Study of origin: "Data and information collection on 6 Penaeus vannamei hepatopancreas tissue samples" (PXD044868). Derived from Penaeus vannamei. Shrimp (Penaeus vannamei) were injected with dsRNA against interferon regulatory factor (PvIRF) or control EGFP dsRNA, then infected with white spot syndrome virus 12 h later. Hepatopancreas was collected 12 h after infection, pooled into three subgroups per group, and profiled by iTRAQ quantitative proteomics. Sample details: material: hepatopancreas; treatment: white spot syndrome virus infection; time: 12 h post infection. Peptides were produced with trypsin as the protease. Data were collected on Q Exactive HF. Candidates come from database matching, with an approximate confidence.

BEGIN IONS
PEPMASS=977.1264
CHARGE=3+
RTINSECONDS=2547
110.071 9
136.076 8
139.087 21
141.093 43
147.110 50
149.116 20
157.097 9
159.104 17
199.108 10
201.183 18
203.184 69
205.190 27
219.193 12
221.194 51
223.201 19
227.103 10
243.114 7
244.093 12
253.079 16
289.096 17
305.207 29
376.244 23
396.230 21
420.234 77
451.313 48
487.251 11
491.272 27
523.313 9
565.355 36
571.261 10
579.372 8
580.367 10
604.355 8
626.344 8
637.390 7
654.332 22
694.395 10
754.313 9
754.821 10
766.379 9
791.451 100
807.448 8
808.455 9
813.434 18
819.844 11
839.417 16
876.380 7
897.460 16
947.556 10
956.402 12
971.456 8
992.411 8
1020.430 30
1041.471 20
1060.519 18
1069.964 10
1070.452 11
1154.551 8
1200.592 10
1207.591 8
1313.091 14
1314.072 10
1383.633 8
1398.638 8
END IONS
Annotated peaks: no assignments
Call: not identified
Measured neutral mass: 2928.357 Da